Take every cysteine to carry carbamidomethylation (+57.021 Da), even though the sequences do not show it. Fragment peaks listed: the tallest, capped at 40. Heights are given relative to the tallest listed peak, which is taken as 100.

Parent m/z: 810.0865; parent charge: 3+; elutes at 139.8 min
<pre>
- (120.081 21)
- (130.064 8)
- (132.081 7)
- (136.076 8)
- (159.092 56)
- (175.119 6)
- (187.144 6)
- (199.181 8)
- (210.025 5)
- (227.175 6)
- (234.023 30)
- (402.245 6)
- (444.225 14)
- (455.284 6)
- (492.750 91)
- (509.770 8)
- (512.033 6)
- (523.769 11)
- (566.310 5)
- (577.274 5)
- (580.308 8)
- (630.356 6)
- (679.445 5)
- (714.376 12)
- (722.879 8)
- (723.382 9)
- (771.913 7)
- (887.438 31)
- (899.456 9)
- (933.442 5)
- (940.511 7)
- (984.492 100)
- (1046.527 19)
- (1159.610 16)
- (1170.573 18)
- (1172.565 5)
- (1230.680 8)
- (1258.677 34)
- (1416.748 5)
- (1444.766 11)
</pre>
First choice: LIDRTN[Deamidated]ANFLVWPPCVEVQR (probable, 95%)
Modified residues: deamidation on N6 | Elemental formula: C109H170N30O31S | Precursor mass error: +0.3 ppm | From protein: Platelet-derived growth factor subunit B (PDGFB, P01127) | Organism: Homo sapiens | Neutral mass: 2427.238 Da | Residues whose order the peaks leave open: D3-N6, A7-N8, P14-C15, V16-E17, V18-Q19
Peak identities: y8 984.492 | y8++ 492.750 | Imm-W 159.092 | b11 1258.677 | y7 887.438 | Imm-F 120.081 | b9 1046.527 | y9 1170.573 | b10 1159.610 | y7++ 444.225 | b6 714.376 | b12 1444.766 | b9++ 523.769 | b8 899.456 | b12++ 13C 723.382 | b12++ 722.879 | b10++ 580.308 | a2 199.181 | a11 1230.680 | b2 227.175 | y3 402.245 | y1 175.119 | y5 630.356 | y9-NH3++ 577.274

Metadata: Derived from Homo sapiens. Conditions of this sample: material: UPS1 protein standard spike-in; dose: 600 fmol UPS1; method: Q Exactive shotgun LC-MS/MS. Proteolysis was carried out with trypsin. Fragmentation mode: HCD.